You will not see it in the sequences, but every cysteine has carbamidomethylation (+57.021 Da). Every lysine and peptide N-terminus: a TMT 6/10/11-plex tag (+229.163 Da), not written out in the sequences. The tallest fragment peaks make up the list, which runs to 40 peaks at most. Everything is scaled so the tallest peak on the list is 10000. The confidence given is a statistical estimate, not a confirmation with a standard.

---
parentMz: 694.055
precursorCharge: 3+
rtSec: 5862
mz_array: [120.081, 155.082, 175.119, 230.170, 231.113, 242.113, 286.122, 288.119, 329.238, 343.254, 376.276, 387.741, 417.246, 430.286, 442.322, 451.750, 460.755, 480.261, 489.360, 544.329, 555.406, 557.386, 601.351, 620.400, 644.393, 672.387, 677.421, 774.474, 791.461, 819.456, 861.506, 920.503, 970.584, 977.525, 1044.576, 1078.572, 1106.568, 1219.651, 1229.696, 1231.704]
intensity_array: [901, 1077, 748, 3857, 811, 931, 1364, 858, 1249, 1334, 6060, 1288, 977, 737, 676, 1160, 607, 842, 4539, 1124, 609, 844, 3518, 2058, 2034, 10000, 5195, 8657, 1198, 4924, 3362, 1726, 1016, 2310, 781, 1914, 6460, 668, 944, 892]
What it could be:
* VTNGAFTGEISPGMIK [very strong]
PTMs: only the fixed ones
Elemental formula: C87[13C]8H156N20[15N]2O27S
Theoretical neutral mass: 2079.1440 Da
Matched intensity: 86%
Bond coverage: 15 of 15
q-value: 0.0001
Residues whose order the peaks leave open: none
Identified fragments: 120.081 imm F, 155.082 internal PG, 230.170 cleaved tag, 242.113 internal SPG, 286.122 internal PGM, 288.119 internal TGE, 329.238 b1, 376.276 y1, 387.741 y5^2, 430.286 b2, 489.360 y2, 544.329 b3, 601.351 b4, 620.400 y3, 644.393 a5, 672.387 b5, 677.421 y4, 774.474 y5, 791.461 a6, 819.456 b6, 861.506 y6, 920.503 b7, 977.525 b8, 1078.572 a9, 1106.568 b9, 1219.651 b10

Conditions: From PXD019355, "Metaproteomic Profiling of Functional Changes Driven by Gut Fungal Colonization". The sample derives from Mus musculus. Sample details: material: jejunal tissue. Proteins were digested with trypsin. Precursors were fragmented using HCD; instrument: Orbitrap Fusion Lumos.